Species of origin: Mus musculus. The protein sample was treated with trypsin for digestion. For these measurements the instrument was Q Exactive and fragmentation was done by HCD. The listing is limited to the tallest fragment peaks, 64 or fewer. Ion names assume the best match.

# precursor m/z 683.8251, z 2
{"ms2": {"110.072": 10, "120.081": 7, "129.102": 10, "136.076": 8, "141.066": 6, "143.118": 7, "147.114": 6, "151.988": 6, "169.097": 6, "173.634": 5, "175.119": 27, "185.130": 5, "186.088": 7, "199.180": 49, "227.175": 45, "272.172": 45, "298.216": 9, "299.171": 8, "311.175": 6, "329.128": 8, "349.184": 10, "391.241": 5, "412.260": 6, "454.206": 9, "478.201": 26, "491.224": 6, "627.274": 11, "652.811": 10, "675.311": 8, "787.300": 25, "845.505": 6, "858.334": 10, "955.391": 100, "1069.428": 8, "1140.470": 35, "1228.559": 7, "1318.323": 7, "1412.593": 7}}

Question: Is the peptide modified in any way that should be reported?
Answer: Yes, this peptide carries carbamidomethylation on C7.

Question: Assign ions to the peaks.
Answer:
mz,ion
175.12,y1 +R
349.18,y3 +SS
627.27,y5 +YD
787.30,y6 +C(cam)
858.33,y7 +A
955.39,y8 +P
478.20,y8++
1069.43,y9 +N
1140.47,y10 +A
227.18,b2 +LL
298.22,b3 +A
412.26,b4 +N
199.18,a2
675.31,p-NH3++
169.10,PA internal
185.13,LA internal
186.09,AN internal
299.17,LAN internal
329.13,PAC(cam) internal
136.08,Y immonium

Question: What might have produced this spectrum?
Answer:
  LLANPAC(cam)YDSSR (0.99)

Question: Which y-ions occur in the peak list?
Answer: y1, y3, y5, y6, y7, y8, y9 and y10.

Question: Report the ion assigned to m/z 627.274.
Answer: m/z 627.274 is identified as y5, representing the last 5 residues (YDSSR), charge 1+.